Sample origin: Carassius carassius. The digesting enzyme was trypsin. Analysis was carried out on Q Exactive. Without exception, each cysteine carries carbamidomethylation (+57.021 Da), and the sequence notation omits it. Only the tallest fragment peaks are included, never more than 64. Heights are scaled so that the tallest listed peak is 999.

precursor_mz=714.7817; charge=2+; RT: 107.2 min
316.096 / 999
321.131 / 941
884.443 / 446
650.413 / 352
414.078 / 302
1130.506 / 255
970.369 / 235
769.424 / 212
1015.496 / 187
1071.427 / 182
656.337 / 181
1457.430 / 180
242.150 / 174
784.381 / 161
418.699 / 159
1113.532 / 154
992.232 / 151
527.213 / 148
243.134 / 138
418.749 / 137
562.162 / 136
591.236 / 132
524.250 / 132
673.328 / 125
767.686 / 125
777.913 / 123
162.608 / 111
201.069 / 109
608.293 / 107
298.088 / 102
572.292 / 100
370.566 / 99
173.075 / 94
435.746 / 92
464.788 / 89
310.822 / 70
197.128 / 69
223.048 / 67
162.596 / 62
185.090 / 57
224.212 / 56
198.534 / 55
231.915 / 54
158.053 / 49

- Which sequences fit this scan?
    S[+79.9663]MDMDISHATQI: near certain

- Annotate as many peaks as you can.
  201.07 is b2-H3PO4, 242.15 is y2-H2O, 243.13 is y2-NH3, 316.10 is b3-H3PO4, 414.08 is b3, 562.16 is b5-H3PO4, 656.34 is y6, 769.42 is y7, 884.44 is y8, 970.37 is b9-H3PO4, 1015.50 is y9, 1071.43 is b10-H3PO4, 1130.51 is y10

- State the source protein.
  Neurofilament light polypeptide-like (LOC113038727, A0A6P6IWQ7, Carassius auratus), residues 67 to 78.

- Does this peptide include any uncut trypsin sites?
  No missed sites.

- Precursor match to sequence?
  Error +1.8 ppm vs. calculated m/z 714.7804.

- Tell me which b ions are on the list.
  b3.